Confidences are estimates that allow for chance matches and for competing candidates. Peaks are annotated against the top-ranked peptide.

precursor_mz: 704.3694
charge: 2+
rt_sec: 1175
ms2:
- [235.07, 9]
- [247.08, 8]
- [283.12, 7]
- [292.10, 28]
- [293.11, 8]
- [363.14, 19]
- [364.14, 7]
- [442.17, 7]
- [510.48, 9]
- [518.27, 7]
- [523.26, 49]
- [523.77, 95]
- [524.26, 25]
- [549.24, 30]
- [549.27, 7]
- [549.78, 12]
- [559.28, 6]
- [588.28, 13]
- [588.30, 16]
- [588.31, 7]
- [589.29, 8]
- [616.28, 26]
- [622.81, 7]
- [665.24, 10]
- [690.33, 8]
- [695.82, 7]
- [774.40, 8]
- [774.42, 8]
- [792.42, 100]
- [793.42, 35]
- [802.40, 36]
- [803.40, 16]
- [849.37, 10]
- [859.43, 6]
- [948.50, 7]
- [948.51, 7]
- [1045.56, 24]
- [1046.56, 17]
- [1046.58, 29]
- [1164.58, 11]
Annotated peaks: 792.42 -> y8; 948.51 -> y10 +GV; 1045.56 -> y11 +P; 523.77 -> y11^2+; 559.28 -> y12^2+ +A; 235.07 -> b2 +SF; 292.10 -> b3 +G; 363.14 -> b4 +A; 616.28 -> b7 +PGV; 1164.58 -> b13; 774.42 -> y8-H2O; 549.78 -> y12-H2O^2+; 442.17 -> b5-H2O; 588.30 -> a7; 364.14 -> b4 isotope; 793.42 -> y8 isotope; 1046.56 -> y11 isotope
Putative IDs:
1. SFGAPGVPGSHAVPK, 0.99
Modifications: none | Formula: C64H98N18O18 | Calculated mass: 1406.7306 Da | Explained intensity: 57% | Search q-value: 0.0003 | From protein: 60S large subunit ribosomal protein eL18 (A0A7L5NT31) | Observed mass: 1406.724 Da | Order taken from the database: S1-F2, G6-V7, P8-V13, P14-K15

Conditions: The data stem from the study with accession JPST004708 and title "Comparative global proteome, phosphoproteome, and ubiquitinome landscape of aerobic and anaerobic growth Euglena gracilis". The sample derives from Euglena gracilis. Recorded for this sample: strain: NIES-48; material: cells; treatment: anaerobic (sealed, dark, no shaking, 2 days); medium: nitrogen-free modified Cramer-Myers medium pH 3.5; extract: K-epsilon-GG ubiquitin remnant peptide enrichment; method: timsTOF HT, 60 min gradient, DDA. Protease: trypsin. Fragment masses are of low resolution, good to about 0.5 m/z.